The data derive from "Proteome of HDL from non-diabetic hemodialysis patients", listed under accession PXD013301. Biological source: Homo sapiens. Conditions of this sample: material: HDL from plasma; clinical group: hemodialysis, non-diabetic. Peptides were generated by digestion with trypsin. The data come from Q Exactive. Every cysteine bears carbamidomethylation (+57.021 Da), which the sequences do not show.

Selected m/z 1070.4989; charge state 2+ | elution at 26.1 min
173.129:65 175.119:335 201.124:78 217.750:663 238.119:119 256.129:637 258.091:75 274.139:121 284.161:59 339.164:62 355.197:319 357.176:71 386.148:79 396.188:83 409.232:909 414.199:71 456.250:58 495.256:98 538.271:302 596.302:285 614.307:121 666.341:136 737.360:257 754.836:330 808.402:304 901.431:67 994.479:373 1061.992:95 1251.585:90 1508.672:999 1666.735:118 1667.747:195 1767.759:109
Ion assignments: 175.119: y1; 409.232: y3; 538.271: y4; 666.341: y5; 737.360: y6; 808.402: y7; 994.479: y8; 1251.585: y10; 1508.672: y12; 754.836: y12^2; 1666.735: y14; 1767.759: y15; 274.139: b3; 256.129: b3-H2O; 355.197: b4-H2O; 456.250: b5-H2O; 614.307: b7-H2O; 1061.992: precursor-NH3^2; 173.129: TV-CO internal; 201.124: TV internal; 258.091: PC internal; 357.176: TGTP internal; 386.148: PCQ internal; 1667.747: y14+i
Best candidate: ATTVTGTPCQEWAAQEPHR
Posterior probability: 99%
Close rivals: n/a
PTMs: only the fixed ones
Elemental formula: C90H138N28O31S
Precursor error: +1.4 ppm
Matched intensity: 80%
Cleavages seen: 12 of 18
Taxon: Homo sapiens
Observed mass: 2138.983 Da
Residues the ladder does not order: A1-T3, G6-T7, P8-C9, Q10-E11, P17-H18